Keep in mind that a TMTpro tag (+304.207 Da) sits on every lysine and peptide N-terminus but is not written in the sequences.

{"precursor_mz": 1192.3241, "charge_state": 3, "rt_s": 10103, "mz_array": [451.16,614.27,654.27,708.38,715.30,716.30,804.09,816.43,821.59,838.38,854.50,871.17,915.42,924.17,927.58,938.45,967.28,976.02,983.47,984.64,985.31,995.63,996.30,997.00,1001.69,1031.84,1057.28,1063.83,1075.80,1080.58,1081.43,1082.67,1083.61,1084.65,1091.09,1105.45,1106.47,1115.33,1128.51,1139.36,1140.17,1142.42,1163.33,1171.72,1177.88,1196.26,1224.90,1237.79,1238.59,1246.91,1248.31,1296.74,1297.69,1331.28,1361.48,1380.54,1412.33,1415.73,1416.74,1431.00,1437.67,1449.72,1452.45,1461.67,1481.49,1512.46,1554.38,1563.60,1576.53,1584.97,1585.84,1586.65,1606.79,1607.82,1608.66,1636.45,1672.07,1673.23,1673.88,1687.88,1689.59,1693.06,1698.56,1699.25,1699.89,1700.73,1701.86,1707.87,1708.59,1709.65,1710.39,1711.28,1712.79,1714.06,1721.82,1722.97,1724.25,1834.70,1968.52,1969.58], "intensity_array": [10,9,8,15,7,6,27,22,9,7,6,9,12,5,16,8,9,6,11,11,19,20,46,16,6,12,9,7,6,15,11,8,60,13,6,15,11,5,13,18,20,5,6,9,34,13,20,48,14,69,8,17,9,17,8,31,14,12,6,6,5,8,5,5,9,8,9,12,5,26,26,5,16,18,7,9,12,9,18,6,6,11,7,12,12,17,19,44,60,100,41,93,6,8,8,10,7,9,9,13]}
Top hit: unknown

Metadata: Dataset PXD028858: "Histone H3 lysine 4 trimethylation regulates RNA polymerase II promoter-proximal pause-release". The sample material stems from Mus musculus. Sample details: strain: E14 embryonic stem cells, DPY30-mAID; material: cells; extract: immunoprecipitate; mixed conditions: vehicle (DMSO) 0 h and auxin 8 h; anti-RNA polymerase II and IgG control pull-downs. Digestion enzyme: trypsin. Acquisition: CID on Orbitrap Fusion Lumos. The fragment scans are low resolution (about ±0.5 m/z).